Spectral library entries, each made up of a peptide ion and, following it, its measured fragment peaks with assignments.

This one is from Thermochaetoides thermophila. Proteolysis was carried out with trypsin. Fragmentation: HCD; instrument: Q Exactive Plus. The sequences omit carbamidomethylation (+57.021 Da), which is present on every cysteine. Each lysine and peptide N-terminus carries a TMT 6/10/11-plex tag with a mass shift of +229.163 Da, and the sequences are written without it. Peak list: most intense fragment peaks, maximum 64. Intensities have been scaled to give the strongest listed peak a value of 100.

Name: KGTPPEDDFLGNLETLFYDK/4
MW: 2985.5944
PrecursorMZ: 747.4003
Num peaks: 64
120.080 28 imm. F
136.075 6 imm. Y
149.537 5
149.543 8
149.549 7
149.556 23
149.563 7
149.570 7
149.576 5
173.466 11
213.087 4
230.170 11 intact tag
243.133 4 int LE
285.155 5 int LGN
326.170 8
373.251 4 b3++
376.274 40 y1
388.240 6
491.301 40 y2
534.824 6 b6++
539.295 4
554.208 4 int PPEDD
579.847 4
592.340 14 b7++
615.003 15
649.351 7
649.852 60 b8++
654.365 67 y3
680.023 4
680.355 8
687.417 4
709.892 4
714.387 6 b9-H2O++
722.883 7
723.386 100 b9++
739.418 4
745.495 9 b3
751.436 9
765.930 5
779.928 42 b10++
801.433 75 y4
807.943 4
808.437 48 b11++
851.462 9
856.952 4 b12-NH3++
864.958 6
865.459 86 b12++
884.999 4
893.511 11
908.000 4
914.518 16 y5
922.003 15 b13++
941.443 17
972.065 4
978.509 5
985.427 4
986.522 18 b14++
1015.560 19 y6
1020.031 5
1027.541 4
1028.041 20 b15-H2O++
1037.047 6 b15++
1088.507 9
1144.604 8 y7
P(correct): 0.90

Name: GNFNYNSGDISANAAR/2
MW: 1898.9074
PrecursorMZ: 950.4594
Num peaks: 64
105.717 16
105.722 8
105.773 7
158.091 6 y1-NH3
173.468 40
175.118 27 y1
230.169 26 intact tag
287.190 13 b1
317.191 5 y3
373.239 8 a2
374.128 5 int NSGD
397.580 5
397.642 6
401.233 15 b2
414.208 10 y4-NH3
502.271 5 y5
520.308 7 a3
521.308 7
548.302 10 b3
549.307 10
589.302 9 y6
591.758 5
634.351 6 a4
662.343 20 b4
664.680 5
702.387 42 y7
703.390 46
797.414 8 a5
798.414 11
800.403 6
825.409 10 b5
826.412 12
828.889 6
875.435 9
930.455 7
933.939 5
939.452 7 b6
940.452 8
942.452 25
942.949 100
962.468 10
1028.488 5
1075.510 6 y11
1076.515 12
1181.514 5
1182.509 10
1198.525 14 b9
1199.528 45
1239.573 7
1240.576 10
1312.615 7
1313.616 11
1353.615 11
1354.623 16
1471.681 5
1501.689 13
1615.735 7
1672.742 13
1726.768 10
1727.762 12
1729.749 5
1742.776 5
1743.769 20
1744.789 54
P(correct): 0.99

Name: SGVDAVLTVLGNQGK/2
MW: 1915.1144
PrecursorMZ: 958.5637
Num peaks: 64
106.506 9
106.511 5
106.562 11
106.567 6
106.618 6
106.622 3
173.149 4
173.464 6
176.159 3
183.149 3
230.170 47 intact tag
232.140 5
248.180 4
289.207 3 a1
317.202 10 b1
374.223 11 b2
376.275 18 y1
433.296 27 y2
445.296 13 a3
473.291 20 b3
516.333 3
542.814 5
561.355 17 y3
585.388 3
588.318 100 b4
631.360 3 a5
644.335 7
658.362 4
659.355 49 b5
675.398 16 y4
715.396 3 y5-NH3
730.429 14 a6
732.419 60 y5
757.430 3
758.423 60 b6
828.466 3
843.512 4 a7
845.503 55 y6
871.508 41 b7
873.524 3
927.557 3
928.536 7
936.553 7
944.570 27 y7
949.559 22 precursor-H2O++
950.055 40 precursor-NH3++
954.545 17 b8-H2O
972.555 28 b8
1028.595 5 y8-NH3
1045.619 39 y8
1053.613 22 b9-H2O
1071.624 16 b9
1141.687 3 y9-NH3
1146.577 13
1158.702 38 y9
1184.707 16 b10
1241.738 5 b11
1257.773 14 y10
1311.790 3 y11-NH3
1328.807 29 y11
1355.775 4 b12
1357.721 3
1443.836 8 y12
1483.819 3 b13
P(correct): 0.99

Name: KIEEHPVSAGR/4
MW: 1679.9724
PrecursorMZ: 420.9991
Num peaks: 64
110.071 61 imm. H
133.043 4
158.092 6 y1-NH3
169.133 41 int PV-CO
170.120 8
173.461 6
173.471 15
175.119 14 y1
184.118 5
197.128 8 int PV
215.113 9 y2-NH3
230.170 12 intact tag
235.092 4
248.180 33
250.135 7
264.133 4
280.219 4
284.160 3 int PVS
289.207 4
293.668 24 y6++
294.216 4 b1++
303.177 5 y3
305.501 5
333.864 7
334.161 5
336.762 4
350.554 4
350.758 5 b2++
356.557 11
365.889 4 b5+++
367.229 10
373.182 4 y4-NH3
383.214 3
390.208 100 y4
401.282 11
414.779 3
415.280 35 b3++
457.748 9
465.803 50
471.269 3 y5-H2O
479.300 7
479.801 75 b4++
482.280 5
489.277 50 y5
500.292 4
508.278 7
526.335 3
526.837 3
533.831 4
534.333 51
539.326 4 b5-H2O++
548.331 46 b5++
554.805 3
586.329 37 y6
629.352 7
664.371 4
667.316 4
801.469 4
803.479 4
829.553 7 b3
910.536 5
930.596 6 a4
941.535 4
958.595 16 b4
P(correct): 0.99

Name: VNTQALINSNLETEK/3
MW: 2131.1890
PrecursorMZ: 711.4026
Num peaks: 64
173.468 7
200.139 4 int IN-CO
202.082 12 int NS
228.133 6 int IN
230.170 11 intact tag
243.134 3 int LE
248.180 5
272.175 4
281.181 3
297.155 3 int INS-H2O
298.113 2 int NSN-H2O
299.097 2
315.166 5 int INS
316.124 4 int NSN
327.691 7
329.238 3 b1
336.697 11
372.215 27
375.272 2
376.275 34 y1
428.757 9
429.208 5 int INSN
443.280 5 b2
485.298 4
487.307 3 y2-H2O
505.317 25 y2
544.328 6 b3
561.353 3
576.832 2
585.837 8
588.354 3 y3-H2O
605.362 2
606.365 62 y3
644.392 3 a4
661.922 9
672.386 27 b4
699.398 11
715.428 4 a5
717.397 15 y4-H2O
734.407 3
735.407 66 y4
742.419 4
743.424 93 b5
828.514 6 a6
839.472 4
848.491 22 y5
855.507 5
856.508 100 b6
941.601 2 a7
945.505 3 y6-NH3
962.534 10 y6
969.591 38 b7
1032.542 5 y7-NH3
1049.565 11 y7
1083.635 11 b8
1129.556 2
1145.592 3 y8-H2O
1146.583 11 y8-NH3
1163.607 16 y8
1170.669 4 b9
1259.671 3 y9-NH3
1267.700 2
1276.693 3 y9
1284.710 4 b10
P(correct): 0.99

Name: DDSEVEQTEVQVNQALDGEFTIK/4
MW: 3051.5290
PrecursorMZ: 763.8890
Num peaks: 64
102.055 9 imm. E
120.080 30 imm. F
173.468 18
183.112 4
187.144 5
212.102 9
213.087 5 int TE-H2O
221.128 5 int FT-CO
228.134 11 int VQ
229.118 6 int EV
230.170 10 intact tag
231.097 6 int TE
240.097 9 int EQ-H2O
243.108 13 int NQ
248.180 5
249.123 6 int FT
258.108 6 int EQ
302.097 6 int DGE
314.146 10 int NQA
323.134 6
341.144 7
342.176 9 int QVN
357.176 5 int VEQ
376.275 100 y1
388.187 5
452.707 9
453.208 9
460.223 7 b2
489.359 74 y2
524.245 7
547.252 4 b3
558.254 34
567.261 17
590.406 77 y3
622.776 22
672.311 5
676.297 66 b4
681.316 7
719.467 6 y4-H2O
736.339 9
737.475 51 y4
747.372 7 a5
775.366 84 b5
785.874 6
794.882 6
866.517 6 y5
904.408 65 b6
905.528 5 y6-H2O
907.416 4
915.930 8
923.539 24 y6
942.940 5
951.448 8
1020.554 7 y7-H2O
1032.467 29 b7
1038.566 29 y7
1115.505 6 b8-H2O
1133.513 8 b8
1151.649 16 y8
1222.681 8 y9
1244.545 5 b9-H2O
1262.558 21 b9
1361.625 16 b10
1489.685 5 b11
P(correct): 0.99